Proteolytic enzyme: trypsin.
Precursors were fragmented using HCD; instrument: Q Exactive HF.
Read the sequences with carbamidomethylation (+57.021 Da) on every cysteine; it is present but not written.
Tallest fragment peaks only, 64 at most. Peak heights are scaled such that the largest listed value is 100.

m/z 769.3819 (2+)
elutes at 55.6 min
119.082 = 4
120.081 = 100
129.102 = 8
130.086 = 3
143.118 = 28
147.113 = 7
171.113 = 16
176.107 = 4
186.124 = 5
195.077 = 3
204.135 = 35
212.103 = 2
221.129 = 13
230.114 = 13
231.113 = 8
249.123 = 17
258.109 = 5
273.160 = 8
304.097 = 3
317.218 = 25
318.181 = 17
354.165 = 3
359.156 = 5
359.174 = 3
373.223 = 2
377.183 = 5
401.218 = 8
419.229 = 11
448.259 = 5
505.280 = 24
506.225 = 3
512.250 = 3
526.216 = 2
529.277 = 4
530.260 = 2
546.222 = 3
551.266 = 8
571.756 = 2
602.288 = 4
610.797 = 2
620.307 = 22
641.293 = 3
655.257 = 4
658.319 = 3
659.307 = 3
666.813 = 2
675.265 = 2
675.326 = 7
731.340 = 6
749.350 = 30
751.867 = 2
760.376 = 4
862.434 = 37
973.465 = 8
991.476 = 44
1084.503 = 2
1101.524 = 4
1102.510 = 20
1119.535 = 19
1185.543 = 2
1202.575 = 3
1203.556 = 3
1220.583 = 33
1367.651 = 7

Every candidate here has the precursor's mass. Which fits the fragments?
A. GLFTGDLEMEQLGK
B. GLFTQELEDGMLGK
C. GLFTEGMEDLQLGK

Option B: GLFTQELEDGMLGK. Matched b and y ion counts: 10 for A, 16 for B and 10 for C.

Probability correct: 99%
Fragment annotation:
- 120.081: imm F
- 991.476: y9
- 862.434: y8
- 204.135: y2
- 1220.583: y11
- 749.350: y7
- 143.118: a2
- 317.218: y3
- 505.280: y5
- 620.307: y6
- 1102.510: y10-NH3
- 1119.535: y10
- 318.181: b3
- 249.123: internal-FT
- 171.113: b2
- 230.114: internal-TQ
- 221.129: internal-FT-CO
- 419.229: b4
- 129.102: y1-H2O
- 401.218: b4-H2O
- 551.266: y10-H2O(2+)
- 973.465: y9-H2O
- 231.113: internal-FT-H2O
- 675.326: y12-H2O(2+)
- 1367.651: y12
- 147.113: y1
- 731.340: y7-H2O
- 448.259: y4
- 186.124: y2-H2O
- 359.156: internal-TQE
- 377.183: internal-FTQ
- 258.109: internal-QE
- 760.376: precursor-H2O(2+)
- 1101.524: y10-H2O
- 529.277: b5-H2O
- 1202.575: y11-H2O
- 659.307: b6-NH3
- 658.319: b6-H2O
- 130.086: y1-NH3
- 304.097: internal-DGM
- 506.225: internal-FTQE
- 359.174: internal-GMLG
- 610.797: y11(2+)
- 530.260: b5-NH3
- 212.103: internal-TQ-H2O